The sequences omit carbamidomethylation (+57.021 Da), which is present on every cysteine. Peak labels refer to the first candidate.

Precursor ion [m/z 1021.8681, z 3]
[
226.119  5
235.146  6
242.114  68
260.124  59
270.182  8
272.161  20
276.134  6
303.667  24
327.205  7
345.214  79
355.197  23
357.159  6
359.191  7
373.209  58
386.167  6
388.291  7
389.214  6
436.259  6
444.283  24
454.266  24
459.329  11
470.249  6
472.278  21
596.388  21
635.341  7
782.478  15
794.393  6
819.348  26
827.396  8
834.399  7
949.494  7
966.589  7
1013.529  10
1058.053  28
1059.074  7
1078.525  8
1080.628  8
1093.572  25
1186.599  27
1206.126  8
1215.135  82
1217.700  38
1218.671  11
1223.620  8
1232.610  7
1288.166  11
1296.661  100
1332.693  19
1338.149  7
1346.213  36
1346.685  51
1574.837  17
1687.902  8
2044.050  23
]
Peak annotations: 226.119 = internal PQ, 242.114 = b3-H2O, 260.124 = b3, 270.182 = internal GIV, 272.161 = internal TGI, 345.214 = a4, 355.197 = b4-H2O, 357.159 = internal PQM, 373.209 = b4, 388.291 = y3, 444.283 = a5, 454.266 = b5-H2O, 459.329 = y4, 472.278 = b5, 596.388 = y5, 635.341 = b6, 782.478 = y6, 966.589 = y8, 1013.529 = y17-H2O(2+), 1058.053 = y18(2+), 1080.628 = y9, 1093.572 = y19(2+), 1186.599 = y21(2+), 1206.126 = y22-H2O(2+), 1215.135 = y22(2+), 1217.700 = y10, 1288.166 = y23-NH3(2+), 1296.661 = y23(2+), 1332.693 = y11, 1346.213 = y24(2+), 1574.837 = y13, 1687.902 = y14, 2044.050 = y17
Potential peptides:
* TTGIVYGGEAAPQMIELDHNALWHALKK [99%]
Calculated mass: 3062.5648 Da
Mass error: +5.8 ppm
Cleavages seen: 18 of 27
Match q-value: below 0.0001
From protein: Large ribosomal subunit protein bL25 (rplY, A0AB74CY01)
Residues: 25-52
Measured neutral mass: 3062.582 Da
Order taken from the database: T1-G3, G8-E9, P12-M14, E16-L17, A21-L22, L26-K28

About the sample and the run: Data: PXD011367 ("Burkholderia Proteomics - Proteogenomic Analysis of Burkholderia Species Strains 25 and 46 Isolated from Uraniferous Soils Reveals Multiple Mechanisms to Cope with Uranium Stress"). Sample species: Burkholderia sp. H5.7(2011). Sample details: strain: SRS-46; genome: SAMN08567954; material: cells; treatment: untreated (no uranium); dose: 0 µM uranium; time: 1 day; medium: 4 M medium with 0.04% yeast extract. Digestion of the proteins employed trypsin. Instrument used: Q Exactive.